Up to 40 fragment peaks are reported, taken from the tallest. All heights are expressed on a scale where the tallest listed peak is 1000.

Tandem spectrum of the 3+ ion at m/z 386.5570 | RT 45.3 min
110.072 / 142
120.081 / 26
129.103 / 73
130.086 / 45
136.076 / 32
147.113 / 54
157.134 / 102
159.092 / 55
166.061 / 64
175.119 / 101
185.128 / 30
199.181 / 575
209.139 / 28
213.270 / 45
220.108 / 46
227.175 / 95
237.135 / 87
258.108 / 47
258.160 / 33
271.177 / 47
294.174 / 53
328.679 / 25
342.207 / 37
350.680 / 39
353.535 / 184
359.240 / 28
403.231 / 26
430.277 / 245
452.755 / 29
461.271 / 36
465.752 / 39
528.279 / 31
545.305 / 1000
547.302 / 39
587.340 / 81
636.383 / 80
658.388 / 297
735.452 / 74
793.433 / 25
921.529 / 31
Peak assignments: 110.072 (immonium H), 129.103 (y1-H2O), 130.086 (y1-NH3), 136.076 (immonium Y), 147.113 (y1), 159.092 (immonium W), 209.139 (a2), 237.135 (b2), 353.535 (y8^3), 452.755 (y7-NH3^2), 461.271 (y7^2), 636.383 (y5), 735.452 (y6), 921.529 (y7)
ID: VHWVYRLGK
Match confidence: 98%
Next best: none found
Mods: none
Calculated mass: 1156.6505 Da
Precursor error: -1.2 ppm
Intensity explained: 23%
Backbone bonds with an ion: 5 of 8
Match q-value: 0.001
Neutral mass: 1156.649 Da
Residues whose order the peaks leave open: Y5-G8

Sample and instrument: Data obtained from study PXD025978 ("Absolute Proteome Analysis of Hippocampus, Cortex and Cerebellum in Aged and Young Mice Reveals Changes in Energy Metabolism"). The sample comes from Mus musculus. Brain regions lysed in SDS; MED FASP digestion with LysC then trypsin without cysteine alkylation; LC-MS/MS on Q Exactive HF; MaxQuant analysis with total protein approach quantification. Conditions of this sample: strain: C57BL/10J; extract: SDS lysate, MED FASP LysC and trypsin digest. Protease used: trypsin. Instrument: Q Exactive HF (fragmentation by HCD).